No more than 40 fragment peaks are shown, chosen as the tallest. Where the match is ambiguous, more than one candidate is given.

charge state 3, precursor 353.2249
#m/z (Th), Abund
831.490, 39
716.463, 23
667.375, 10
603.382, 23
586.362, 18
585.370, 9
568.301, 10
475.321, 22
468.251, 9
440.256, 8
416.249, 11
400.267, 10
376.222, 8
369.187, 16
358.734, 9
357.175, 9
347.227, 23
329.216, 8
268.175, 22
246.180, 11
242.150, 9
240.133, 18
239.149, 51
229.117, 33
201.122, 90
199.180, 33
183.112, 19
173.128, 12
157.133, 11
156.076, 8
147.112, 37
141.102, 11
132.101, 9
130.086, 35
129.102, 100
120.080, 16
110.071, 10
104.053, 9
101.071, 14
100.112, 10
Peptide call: IIDLQKTVK [almost certain]
Modified residues: none; Error: -1.3 ppm; Matched intensity: 49%; Bonds covered: 7 of 8; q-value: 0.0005; Source protein: Small ribosomal subunit protein uS2 (rpsB, P21464); Residues: 40-48; Taxon: Bacillus subtilis; Observed mass: 1056.653 Da; Peptide ends: one end was not made by the enzyme
Peak labels:
m/z 147.112: y1
m/z 246.180: y2
m/z 347.227: y3
m/z 475.321: y4
m/z 603.382: y5
m/z 716.463: y6
m/z 358.734: y6^2+
m/z 831.490: y7
m/z 416.249: y7^2+
m/z 129.102: y1-H2O
m/z 130.086: y1-NH3
m/z 329.216: y3-H2O
m/z 585.370: y5-H2O
m/z 199.180: a2
m/z 357.175: internal DLQ
m/z 101.071: Imm-Q

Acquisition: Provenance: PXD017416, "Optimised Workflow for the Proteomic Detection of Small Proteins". The sample derives from Bacillus subtilis subsp. subtilis str. 168. Proteins were subjected to digestion with trypsin. Fragmentation: HCD.